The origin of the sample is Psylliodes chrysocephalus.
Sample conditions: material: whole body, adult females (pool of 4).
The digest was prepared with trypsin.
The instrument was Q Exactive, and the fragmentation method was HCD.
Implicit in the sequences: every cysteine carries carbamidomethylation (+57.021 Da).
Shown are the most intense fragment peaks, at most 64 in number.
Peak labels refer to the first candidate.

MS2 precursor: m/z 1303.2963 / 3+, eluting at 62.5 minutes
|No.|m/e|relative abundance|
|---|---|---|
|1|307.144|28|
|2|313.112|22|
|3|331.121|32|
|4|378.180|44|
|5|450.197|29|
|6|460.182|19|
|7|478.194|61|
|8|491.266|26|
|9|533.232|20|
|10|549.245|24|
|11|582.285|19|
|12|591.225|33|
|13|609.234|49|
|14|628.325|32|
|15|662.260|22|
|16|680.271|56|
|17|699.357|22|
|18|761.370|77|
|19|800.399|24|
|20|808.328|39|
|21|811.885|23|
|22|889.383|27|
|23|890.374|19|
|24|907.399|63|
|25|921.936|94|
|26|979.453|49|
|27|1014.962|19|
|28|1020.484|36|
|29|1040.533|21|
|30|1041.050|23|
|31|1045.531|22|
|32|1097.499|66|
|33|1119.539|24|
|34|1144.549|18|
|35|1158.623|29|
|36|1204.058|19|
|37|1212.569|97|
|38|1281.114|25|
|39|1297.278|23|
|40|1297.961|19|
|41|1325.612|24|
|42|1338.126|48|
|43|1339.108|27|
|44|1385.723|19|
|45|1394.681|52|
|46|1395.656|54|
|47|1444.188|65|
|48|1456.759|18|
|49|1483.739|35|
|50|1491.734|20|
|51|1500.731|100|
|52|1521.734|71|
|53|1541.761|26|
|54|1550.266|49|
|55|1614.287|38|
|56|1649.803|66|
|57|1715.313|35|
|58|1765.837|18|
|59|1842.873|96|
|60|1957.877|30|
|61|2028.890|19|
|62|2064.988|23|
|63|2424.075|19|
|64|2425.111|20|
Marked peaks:
* 307.14 = y2 +CK
* 378.18 = y3 +A
* 491.27 = y4 +I
* 628.33 = y5 +H
* 699.36 = y6 +A
* 800.40 = y7 +T
* 1097.50 = y9 +CH
* 549.25 = y9^2
* 1325.61 = y11 +LD
* 1521.73 = y13 +PV
* 761.37 = y13^2
* 811.89 = y14^2 +T
* 1842.87 = y16 +GY
* 921.94 = y16^2
* 1957.88 = y17 +N(deam)
* 979.45 = y17^2
* 2028.89 = y18 +A
* 1014.96 = y18^2
* 1212.57 = y22^2
* 1281.11 = y23^2 +H
* 1338.13 = y24^2 +N
* 1394.68 = y25^2 +L
* 1444.19 = y26^2 +V
* 1500.73 = y27^2 +I
* 1550.27 = y28^2 +V
* 1614.29 = y29^2 +Q
* 1649.80 = y30^2 +A
* 1715.31 = y31^2 +M
* 331.12 = b4
* 478.19 = b5 +F
* 609.23 = b6 +M
* 680.27 = b7 +A
* 808.33 = b8 +Q
* 907.40 = b9 +V
* 1020.48 = b10 +I
* 1119.54 = b11 +V
* 1483.74 = b14 +LNH
* 1765.84 = b17 +PGQ
* 2064.99 = b20 +IAN(deam)
* 1204.06 = y22-NH3^2
* 1491.73 = y27-H2O^2
* 1541.76 = y28-NH3^2
* 313.11 = b4-H2O
* 460.18 = b5-H2O
* 591.23 = b6-H2O
* 662.26 = b7-H2O
* 889.38 = b9-H2O
* 890.37 = b9-NH3
* 450.20 = a5
* 1297.28 = p-NH3^3
* 582.29 = internal-PGQIAN(deam)
Sequence: GASDFMAQVIVLNHPGQIAN(deam)GYTPVLDCHTAHIACK with an M+1 precursor
Estimated confidence: 0.90
Modifications: deamidation on N20; Elemental formula: C170H264N48O52S3; Intensity explained: 87%; Taxon: Psylliodes chrysocephalus; Measured neutral mass: 3906.867 Da (M+1 peak)